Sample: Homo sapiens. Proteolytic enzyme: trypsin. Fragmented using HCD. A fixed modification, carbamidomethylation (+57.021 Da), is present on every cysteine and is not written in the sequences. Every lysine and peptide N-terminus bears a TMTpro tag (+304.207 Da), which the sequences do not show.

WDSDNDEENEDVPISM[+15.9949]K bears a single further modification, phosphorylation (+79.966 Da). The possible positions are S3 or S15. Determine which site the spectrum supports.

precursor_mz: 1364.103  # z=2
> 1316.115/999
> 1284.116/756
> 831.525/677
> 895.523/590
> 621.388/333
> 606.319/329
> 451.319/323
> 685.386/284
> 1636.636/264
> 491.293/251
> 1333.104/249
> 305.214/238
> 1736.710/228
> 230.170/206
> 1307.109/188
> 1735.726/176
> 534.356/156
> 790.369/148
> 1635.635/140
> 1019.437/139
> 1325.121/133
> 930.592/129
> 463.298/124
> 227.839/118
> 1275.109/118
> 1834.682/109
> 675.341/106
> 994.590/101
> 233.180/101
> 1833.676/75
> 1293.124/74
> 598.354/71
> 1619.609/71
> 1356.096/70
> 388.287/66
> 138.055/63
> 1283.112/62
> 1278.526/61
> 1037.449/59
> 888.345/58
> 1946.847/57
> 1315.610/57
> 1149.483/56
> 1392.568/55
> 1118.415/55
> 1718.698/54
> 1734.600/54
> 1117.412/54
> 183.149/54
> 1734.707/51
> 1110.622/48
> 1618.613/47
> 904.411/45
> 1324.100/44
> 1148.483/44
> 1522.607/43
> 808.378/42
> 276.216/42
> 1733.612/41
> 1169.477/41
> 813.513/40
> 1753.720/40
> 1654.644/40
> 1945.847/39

The evidence from y3 at 685.386, y5 at 895.523 and y6 at 994.590 fits S3 and not S15. Assigned site S3: WDS[+79.9663]DNDEENEDVPISM[+15.9949]K.

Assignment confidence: 99%
Assignments:
  305.214 whole tag
  451.319 y1
  463.298 a1
  491.293 b1
  534.356 y2-64
  598.354 y2
  606.319 b2
  621.388 y3-64
  675.341 b3-98
  685.386 y3
  790.369 b4-98
  831.525 y5-64
  888.345 b4
  895.523 y5
  904.411 b5-98
  930.592 y6-64
  994.590 y6
  1019.437 b6-98
  1117.412 b6
  1118.415 b6+i
  1148.483 b7-98
  1149.483 b7-98+i
  1635.635 b11-98
  1636.636 b11-98+i
  1733.612 b11
  1734.707 b12-98